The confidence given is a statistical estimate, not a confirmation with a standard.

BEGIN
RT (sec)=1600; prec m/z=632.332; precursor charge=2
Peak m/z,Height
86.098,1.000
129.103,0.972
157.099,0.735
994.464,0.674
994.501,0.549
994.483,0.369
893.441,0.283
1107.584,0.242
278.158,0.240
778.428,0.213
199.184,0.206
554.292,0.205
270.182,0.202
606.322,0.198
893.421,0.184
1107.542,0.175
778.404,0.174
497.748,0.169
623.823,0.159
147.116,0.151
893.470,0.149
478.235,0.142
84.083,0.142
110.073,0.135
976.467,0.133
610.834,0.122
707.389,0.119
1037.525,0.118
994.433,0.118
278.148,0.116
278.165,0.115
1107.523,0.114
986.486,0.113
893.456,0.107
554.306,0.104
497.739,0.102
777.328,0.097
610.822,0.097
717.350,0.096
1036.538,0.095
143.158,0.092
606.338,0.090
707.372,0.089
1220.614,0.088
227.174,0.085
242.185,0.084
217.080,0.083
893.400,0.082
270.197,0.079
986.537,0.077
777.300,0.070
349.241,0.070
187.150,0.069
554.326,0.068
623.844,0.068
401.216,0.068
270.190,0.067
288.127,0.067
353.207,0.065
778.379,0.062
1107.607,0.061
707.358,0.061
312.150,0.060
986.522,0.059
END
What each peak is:
m/z 278.158: y2
m/z 478.235: y4
m/z 606.322: y5
m/z 707.372: y6
m/z 778.404: y7
m/z 893.441: y8
m/z 994.483: y9
m/z 497.748: y9 2+
m/z 1107.584: y10
m/z 554.292: y10 2+
m/z 157.099: b1
m/z 270.182: b2
m/z 986.522: b9
m/z 976.467: y9-H2O
m/z 129.103: a1
m/z 242.185: a2
m/z 623.823: precursor-NH3 2+
m/z 86.098: immonium L/I
Best match: (+43.01)-IITDATKAEMK
Confidence in the match: moderate

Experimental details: The sample was taken from Streptomyces globisporus. Recorded for this sample: material: mycelium; setting: rhizosphere isolate of wild medicinal plants; medium: ISP-4 broth; time: 3 days growth; extract: intracellular proteins, tryptic digest. enzyme=trypsin. The instrument in this experiment was TripleTOF 5600.